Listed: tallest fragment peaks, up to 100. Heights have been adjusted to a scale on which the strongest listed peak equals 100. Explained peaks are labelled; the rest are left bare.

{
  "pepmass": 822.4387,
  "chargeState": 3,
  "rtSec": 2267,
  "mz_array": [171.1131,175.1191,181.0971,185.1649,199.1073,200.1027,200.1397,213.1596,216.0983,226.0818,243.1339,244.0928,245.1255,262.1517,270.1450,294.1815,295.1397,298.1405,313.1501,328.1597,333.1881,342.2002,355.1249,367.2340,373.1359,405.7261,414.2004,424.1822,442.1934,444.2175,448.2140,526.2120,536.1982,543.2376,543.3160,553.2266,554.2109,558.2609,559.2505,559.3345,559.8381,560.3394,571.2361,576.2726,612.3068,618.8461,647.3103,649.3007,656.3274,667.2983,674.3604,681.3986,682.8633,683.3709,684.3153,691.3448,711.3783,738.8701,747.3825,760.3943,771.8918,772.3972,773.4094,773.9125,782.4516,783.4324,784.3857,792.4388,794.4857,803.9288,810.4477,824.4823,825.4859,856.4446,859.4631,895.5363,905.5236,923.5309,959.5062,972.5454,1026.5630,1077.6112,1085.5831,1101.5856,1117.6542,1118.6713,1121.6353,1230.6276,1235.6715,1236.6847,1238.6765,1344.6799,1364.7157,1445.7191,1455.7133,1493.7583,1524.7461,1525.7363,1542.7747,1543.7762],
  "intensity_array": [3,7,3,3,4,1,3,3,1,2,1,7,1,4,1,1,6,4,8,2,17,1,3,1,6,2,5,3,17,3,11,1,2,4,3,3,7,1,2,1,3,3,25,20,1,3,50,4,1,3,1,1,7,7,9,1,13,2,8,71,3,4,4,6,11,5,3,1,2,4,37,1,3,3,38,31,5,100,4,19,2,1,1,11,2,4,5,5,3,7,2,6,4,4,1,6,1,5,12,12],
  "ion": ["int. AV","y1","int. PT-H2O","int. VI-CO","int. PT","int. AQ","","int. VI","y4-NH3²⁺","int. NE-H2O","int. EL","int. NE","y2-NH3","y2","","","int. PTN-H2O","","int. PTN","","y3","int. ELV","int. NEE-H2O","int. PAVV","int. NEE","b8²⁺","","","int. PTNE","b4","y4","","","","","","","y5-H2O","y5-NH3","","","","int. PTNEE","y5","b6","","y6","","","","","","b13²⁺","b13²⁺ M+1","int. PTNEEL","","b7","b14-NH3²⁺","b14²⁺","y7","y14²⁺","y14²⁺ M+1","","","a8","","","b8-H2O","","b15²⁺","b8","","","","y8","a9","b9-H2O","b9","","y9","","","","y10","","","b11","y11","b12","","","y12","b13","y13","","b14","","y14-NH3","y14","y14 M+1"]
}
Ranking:
#1 EGTRPAVVIPTNEELVIAQDASR - 99%
Modifications: none
Intensity explained: 85%
Neutral mass: 2464.294 Da
Residues whose order the peaks leave open: E1-R4, P5-A6

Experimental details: The sample is from Salmonella enterica subsp. enterica serovar Cerro. Recorded for this sample: strain: Cerro 87; material: cell lysate pull-down; medium: LB; treatment: PT-modified DNA probe B12 pull-down. Peptides were generated by digestion with trypsin. Instrument = Q Exactive.